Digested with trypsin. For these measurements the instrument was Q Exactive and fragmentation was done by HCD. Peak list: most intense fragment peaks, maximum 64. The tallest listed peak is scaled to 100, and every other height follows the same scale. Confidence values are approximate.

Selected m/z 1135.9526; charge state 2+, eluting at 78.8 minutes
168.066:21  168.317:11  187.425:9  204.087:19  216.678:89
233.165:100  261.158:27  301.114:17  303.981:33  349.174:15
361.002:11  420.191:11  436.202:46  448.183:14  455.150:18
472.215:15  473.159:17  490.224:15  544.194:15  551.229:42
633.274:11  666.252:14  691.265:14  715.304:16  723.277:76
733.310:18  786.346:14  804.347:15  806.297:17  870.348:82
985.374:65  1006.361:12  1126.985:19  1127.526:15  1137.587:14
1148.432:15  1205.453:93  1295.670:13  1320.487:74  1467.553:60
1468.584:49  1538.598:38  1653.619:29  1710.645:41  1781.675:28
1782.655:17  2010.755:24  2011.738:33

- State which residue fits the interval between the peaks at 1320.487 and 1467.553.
  The gap comes to 147.066. The residue that fits is phenylalanine (F), residue mass 147.068.

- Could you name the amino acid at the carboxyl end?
  Lysine (K)

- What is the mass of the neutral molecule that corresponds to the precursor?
  It is 2269.891 Da, since (m/z − 1.00728) × 2 gives that value.

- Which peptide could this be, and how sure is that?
  FIGGDAGDAFDGYDFGDDSSDK (confidence 99%)

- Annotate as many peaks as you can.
  233.165  a2
261.158  b2
301.114  internal GGDA
349.174  y3
436.202  y4
472.215  b5-H2O
490.224  b5
551.229  y5
666.252  y6
715.304  b8-H2O
723.277  y7
733.310  b8
786.346  b9-H2O
804.347  b9
870.348  y8
985.374  y9
1148.432  y10
1205.453  y11
1320.487  y12
1467.553  y13
1538.598  y14
1653.619  y15
1710.645  y16
1781.675  y17
2010.755  y20

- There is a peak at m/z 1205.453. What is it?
  You are looking at y11 at m/z 1205.453, which corresponds to the last 11 residues (GYDFGDDSSDK), charge 1+.

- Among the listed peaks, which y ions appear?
  y3, y4, y5, y6, y7, y8, y9, y10, y11, y12, y13, y14, y15, y16, y17 and y20.

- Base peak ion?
  Assignment for m/z 233.165: a2, i.e. the first 2 residues (FI), charge 1+, minus CO.